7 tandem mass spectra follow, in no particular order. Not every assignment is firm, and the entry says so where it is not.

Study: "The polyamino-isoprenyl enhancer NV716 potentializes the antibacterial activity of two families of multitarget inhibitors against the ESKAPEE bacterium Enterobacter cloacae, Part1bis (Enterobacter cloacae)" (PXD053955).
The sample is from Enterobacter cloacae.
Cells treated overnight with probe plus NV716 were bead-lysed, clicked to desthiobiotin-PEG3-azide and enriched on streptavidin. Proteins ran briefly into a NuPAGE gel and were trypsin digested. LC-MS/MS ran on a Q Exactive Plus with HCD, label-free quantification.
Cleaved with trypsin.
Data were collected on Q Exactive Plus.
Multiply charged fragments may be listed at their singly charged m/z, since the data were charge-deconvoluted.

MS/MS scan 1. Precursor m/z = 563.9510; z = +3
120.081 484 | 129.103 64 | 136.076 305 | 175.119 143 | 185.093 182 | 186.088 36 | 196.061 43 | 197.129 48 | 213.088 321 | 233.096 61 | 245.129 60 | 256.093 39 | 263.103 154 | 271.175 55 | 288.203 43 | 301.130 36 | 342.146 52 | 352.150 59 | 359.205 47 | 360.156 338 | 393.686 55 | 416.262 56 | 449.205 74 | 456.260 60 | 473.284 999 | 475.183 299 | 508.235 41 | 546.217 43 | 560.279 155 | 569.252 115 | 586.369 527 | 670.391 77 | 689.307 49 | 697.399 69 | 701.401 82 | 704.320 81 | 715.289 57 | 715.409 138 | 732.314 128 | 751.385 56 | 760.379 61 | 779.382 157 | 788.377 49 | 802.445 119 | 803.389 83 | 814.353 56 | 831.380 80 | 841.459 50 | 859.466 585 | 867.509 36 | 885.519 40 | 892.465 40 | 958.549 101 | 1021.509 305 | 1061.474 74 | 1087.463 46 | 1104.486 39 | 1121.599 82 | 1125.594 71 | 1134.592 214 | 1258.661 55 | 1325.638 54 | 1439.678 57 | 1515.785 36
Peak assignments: 175.119 is y1, 288.203 is y2, 416.262 is y3, 473.284 is y4, 586.369 is y5, 715.409 is y6, 802.445 is y7, 859.466 is y8, 1121.599 is y10, 1258.661 is y11, 569.252 is b4, 732.314 is b5, 831.380 is b6, 1104.486 is b9, 271.175 is y2-17, 456.260 is y4-17, 697.399 is y6-18, 841.459 is y8-18, 715.289 is b5-17, 814.353 is b6-17, 1087.463 is b9-17, 233.096 is a2, 704.320 is a5, 803.389 is a6, 186.088 is int(GQ), 301.130 is int(HY), 136.076 is Imm-Y
Proposed peptide: MEK[Carbamyl]HYVGSEIGQLR
Probability: 0.80
Other possibilities: [Carbamyl]-MEKHYVGSEIGQLR (0.10)
Measured neutral mass: 1688.831 Da

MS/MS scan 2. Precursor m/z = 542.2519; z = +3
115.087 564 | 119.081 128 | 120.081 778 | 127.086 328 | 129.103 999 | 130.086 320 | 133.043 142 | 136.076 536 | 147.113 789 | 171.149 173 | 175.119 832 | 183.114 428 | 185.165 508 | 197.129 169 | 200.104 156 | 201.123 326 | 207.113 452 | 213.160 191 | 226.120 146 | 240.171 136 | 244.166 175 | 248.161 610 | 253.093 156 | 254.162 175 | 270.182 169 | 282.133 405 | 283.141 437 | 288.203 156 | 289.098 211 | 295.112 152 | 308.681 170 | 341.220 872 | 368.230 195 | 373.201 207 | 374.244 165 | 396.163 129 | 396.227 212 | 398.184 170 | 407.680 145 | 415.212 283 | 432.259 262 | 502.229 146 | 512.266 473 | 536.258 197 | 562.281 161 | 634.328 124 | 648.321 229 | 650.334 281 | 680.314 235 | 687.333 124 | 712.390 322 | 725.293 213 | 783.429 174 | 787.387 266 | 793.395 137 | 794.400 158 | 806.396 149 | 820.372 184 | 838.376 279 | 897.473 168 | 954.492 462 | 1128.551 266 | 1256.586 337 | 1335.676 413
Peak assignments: 175.119 is y1, 432.259 is y4, 650.334 is y5, 787.387 is y6, 725.293 is b6, 838.376 is b7, 820.372 is b7-18, 536.258 is precursor-18(3+)
Proposed peptide: HTDNEQLHW[Dioxidation]SVAR
Probability: 0.40
Measured neutral mass: 1623.734 Da

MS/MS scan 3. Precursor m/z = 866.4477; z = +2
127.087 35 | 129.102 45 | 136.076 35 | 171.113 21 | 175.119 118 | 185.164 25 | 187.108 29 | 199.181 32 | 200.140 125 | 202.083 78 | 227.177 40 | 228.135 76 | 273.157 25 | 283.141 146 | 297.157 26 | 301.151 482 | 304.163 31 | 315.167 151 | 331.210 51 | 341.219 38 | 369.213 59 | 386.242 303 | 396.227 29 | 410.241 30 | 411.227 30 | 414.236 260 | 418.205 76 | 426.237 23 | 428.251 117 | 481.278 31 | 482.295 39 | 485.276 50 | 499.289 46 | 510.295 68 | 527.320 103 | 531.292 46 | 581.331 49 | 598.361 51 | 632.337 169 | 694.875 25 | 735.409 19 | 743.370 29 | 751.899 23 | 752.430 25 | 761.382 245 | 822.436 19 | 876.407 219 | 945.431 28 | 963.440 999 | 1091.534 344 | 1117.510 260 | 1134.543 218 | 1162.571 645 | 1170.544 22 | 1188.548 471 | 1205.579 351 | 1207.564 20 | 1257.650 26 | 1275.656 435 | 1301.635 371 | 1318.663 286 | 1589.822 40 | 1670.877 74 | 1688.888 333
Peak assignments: 175.119 is y1, 304.163 is y2, 418.205 is y3, 531.292 is y4, 632.337 is y5, 761.382 is y6, 876.407 is y7, 963.440 is y8, 1134.543 is y9, 1205.579 is y10, 1318.663 is y11, 187.108 is b2, 301.151 is b3, 414.236 is b4, 527.320 is b5, 598.361 is b6, 743.370 is y6-18, 945.431 is y8-18, 1117.510 is y9-17, 1188.548 is y10-17, 1301.635 is y11-17, 283.141 is b3-18, 396.227 is b4-18, 510.295 is b5-17, 581.331 is b6-17, 752.430 is b7-17, 273.157 is a3, 386.242 is a4, 199.181 is int(IL-28), 200.140 is int(NI-28), 202.083 is int(SN), 227.177 is int(IL), 228.135 is int(NI), 297.157 is int(SNI-18), 315.167 is int(SNI), 341.219 is int(NIL), 428.251 is int(SNIL)
Proposed peptide: VSNILAK[Carbamyl]SDETLNER
Probability: 0.90
Theoretical neutral mass: 1730.8799 Da; Organism: Enterobacter cloacae; Measured neutral mass: 1730.881 Da; Residues whose order the peaks leave open: V1-S2

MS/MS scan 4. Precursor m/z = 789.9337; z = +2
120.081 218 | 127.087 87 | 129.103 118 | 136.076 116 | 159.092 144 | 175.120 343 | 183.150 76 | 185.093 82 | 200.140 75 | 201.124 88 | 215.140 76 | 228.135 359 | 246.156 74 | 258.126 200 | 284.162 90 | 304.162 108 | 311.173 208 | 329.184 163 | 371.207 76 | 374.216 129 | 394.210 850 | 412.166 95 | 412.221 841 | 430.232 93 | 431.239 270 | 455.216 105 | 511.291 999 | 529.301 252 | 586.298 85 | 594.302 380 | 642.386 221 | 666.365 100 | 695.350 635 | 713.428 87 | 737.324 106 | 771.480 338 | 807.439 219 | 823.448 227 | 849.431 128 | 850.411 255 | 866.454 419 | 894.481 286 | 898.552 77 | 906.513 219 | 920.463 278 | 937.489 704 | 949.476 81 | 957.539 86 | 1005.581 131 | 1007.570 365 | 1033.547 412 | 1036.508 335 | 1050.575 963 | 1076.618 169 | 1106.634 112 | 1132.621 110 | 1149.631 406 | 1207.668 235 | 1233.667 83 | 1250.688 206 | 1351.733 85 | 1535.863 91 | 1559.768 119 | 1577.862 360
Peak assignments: 175.120 is y1, 807.439 is y7, 906.513 is y8, 1005.581 is y9, 1076.618 is y10, 1207.668 is y11, 258.126 is b2, 371.207 is b3, 1577.862 is precursor, 136.076 is Imm-Y, 159.092 is Imm-W
Proposed peptide: AWLMAVVGAEYVLR picked at isotope +1
Probability: 0.85
Theoretical neutral mass: 1576.8436 Da; Organism: Enterobacter cloacae; Measured neutral mass: 1577.853 Da (M+1 peak); Residues whose order the peaks leave open: A1-W2, G8-L13

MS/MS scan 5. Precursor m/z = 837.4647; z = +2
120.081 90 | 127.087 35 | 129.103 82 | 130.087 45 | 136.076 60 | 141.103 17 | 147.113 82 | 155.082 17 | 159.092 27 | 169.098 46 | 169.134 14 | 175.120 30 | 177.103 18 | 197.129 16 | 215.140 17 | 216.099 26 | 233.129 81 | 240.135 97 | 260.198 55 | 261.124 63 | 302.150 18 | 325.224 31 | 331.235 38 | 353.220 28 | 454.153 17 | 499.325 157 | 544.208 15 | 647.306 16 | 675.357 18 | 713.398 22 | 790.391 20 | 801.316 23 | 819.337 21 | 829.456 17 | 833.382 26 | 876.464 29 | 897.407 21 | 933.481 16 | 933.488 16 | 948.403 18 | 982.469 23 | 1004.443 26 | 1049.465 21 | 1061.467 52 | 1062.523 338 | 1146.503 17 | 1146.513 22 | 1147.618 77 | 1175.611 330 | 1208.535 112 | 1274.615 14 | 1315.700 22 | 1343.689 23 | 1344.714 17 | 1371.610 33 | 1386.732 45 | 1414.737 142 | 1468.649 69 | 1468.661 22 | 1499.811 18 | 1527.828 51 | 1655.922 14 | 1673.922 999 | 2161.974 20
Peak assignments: 147.113 is y1, 260.198 is y2, 331.235 is y3, 499.325 is y5, 713.398 is b7, 876.464 is b8, 933.481 is b9, 1062.523 is b10, 1175.611 is b11, 1343.689 is b13, 1414.737 is b14, 1527.828 is b15, 129.103 is y1-18, 130.087 is y1-17, 1386.732 is y14-18, 1499.811 is y15-18, 1147.618 is a11, 1315.700 is a13, 1673.922 is precursor, 240.135 is int(PAA), 353.220 is int(IPAA), 136.076 is Imm-Y
Proposed peptide: RLS[Formyl]GGLTYGEIPAAIK
Probability: 0.50
Other possibilities: RLSGGLT[Formyl]YGEIPAAIK (0.20); [Formyl]-RLSGGLTYGEIPAAIK (0.05)
Measured neutral mass: 1672.915 Da

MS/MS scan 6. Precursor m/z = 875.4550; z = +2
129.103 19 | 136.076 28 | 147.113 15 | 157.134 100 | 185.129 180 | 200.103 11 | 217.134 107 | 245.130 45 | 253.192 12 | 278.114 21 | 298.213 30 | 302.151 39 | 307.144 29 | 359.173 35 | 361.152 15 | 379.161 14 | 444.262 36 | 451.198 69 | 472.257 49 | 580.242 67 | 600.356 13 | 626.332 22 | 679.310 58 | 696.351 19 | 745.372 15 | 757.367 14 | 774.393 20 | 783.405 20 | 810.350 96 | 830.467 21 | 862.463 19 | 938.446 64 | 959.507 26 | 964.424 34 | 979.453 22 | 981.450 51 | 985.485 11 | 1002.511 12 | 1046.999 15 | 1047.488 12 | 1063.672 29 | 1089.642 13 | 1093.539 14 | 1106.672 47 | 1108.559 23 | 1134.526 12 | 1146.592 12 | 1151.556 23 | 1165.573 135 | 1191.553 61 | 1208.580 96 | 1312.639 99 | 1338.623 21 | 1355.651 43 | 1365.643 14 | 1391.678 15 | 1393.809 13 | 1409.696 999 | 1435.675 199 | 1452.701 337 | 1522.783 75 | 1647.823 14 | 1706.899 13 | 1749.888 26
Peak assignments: 147.113 is y1, 307.144 is y2, 451.198 is y4, 580.242 is y5, 679.310 is y6, 810.350 is y7, 981.450 is y8, 1151.556 is y10, 1208.580 is y11, 1355.651 is y12, 1452.701 is y13, 185.129 is b2, 298.213 is b3, 129.103 is y1-18, 964.424 is y8-17, 1134.526 is y10-17, 1191.553 is y11-17, 1338.623 is y12-17, 1435.675 is y13-17, 774.393 is y14-18(2+), 157.134 is a2, 217.134 is int(PF-28), 245.130 is int(PF), 302.151 is int(PFG), 359.173 is int(PFGG), 472.257 is int(PFGGI)
Proposed peptide: AIIPFGGIK[Carbamyl]MVEGSC[Carbamidomethyl]K
Probability: 0.90
Theoretical neutral mass: 1748.8953 Da; Measured neutral mass: 1748.895 Da; Residues whose order the peaks leave open: A1-I2, G7-I8, G13-S14

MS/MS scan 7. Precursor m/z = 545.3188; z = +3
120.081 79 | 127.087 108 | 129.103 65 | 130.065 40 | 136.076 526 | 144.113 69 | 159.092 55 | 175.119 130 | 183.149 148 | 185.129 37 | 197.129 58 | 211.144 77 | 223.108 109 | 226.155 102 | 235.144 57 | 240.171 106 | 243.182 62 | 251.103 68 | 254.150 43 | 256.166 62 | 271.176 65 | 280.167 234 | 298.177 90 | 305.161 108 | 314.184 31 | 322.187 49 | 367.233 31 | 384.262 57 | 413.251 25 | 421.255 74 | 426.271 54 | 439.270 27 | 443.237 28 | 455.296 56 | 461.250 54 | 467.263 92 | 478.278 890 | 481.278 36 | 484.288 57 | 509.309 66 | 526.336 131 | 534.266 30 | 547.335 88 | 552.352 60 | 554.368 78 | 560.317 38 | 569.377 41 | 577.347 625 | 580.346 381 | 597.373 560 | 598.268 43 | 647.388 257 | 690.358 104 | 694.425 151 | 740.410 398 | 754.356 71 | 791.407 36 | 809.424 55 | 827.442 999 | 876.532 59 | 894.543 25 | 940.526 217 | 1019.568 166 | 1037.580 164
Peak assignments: 175.119 is y1, 322.187 is y2, 421.255 is y3, 478.278 is y4, 577.347 is y5, 740.410 is y6, 827.442 is y7, 940.526 is y8, 1037.580 is y9, 271.176 is b2, 384.262 is b3, 455.296 is b4, 526.336 is b5, 597.373 is b6, 694.425 is b7, 894.543 is b9, 305.161 is y2-17, 461.250 is y4-17, 560.317 is y5-17, 1019.568 is y9-18, 254.150 is b2-17, 127.087 is b2-18(2+), 367.233 is b3-17, 509.309 is b5-17, 580.346 is b6-17, 876.532 is b9-18, 144.113 is a1, 243.182 is a2, 569.377 is a6, 183.149 is int(PL-28), 185.129 is int(IA), 211.144 is int(PL), 223.108 is int(SY-28), 251.103 is int(SY), 256.166 is int(IAA), 280.167 is int(PLS-18), 298.177 is int(PLS), 120.081 is Imm-F, 136.076 is Imm-Y
Proposed peptide: [Carbamyl]-KVIAAAPLSYVGVFR
Probability: 0.70
Other possibilities: K[Carbamyl]VIAAAPLSYVGVFR (0.10)
Measured neutral mass: 1632.935 Da